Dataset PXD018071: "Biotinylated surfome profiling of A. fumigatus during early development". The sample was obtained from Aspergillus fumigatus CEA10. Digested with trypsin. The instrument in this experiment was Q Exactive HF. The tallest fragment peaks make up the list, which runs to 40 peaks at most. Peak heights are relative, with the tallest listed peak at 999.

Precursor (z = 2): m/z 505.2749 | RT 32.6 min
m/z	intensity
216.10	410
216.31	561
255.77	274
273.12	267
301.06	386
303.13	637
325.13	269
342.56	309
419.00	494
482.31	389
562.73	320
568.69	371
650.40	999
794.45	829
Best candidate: SQGSPAPLPR
Assignment confidence: 0.90
Competing matches: none found
Modified residues: none | Molecular formula: C43H72N14O14 | Calculated monoisotopic mass: 1008.5352 Da | Share of listed intensity explained: 44% | Bond coverage: 4 of 9 | Protein: mRNA 3'-end-processing protein rna14 (rna14, Q4WXX4) | Order not fixed by the main ion series: S1-Q2, P5-A6, P7-R10
Peak assignments: 650.40 (y6), 794.45 (y8), 216.10 (b2), 482.31 (y4), 273.12 (b3)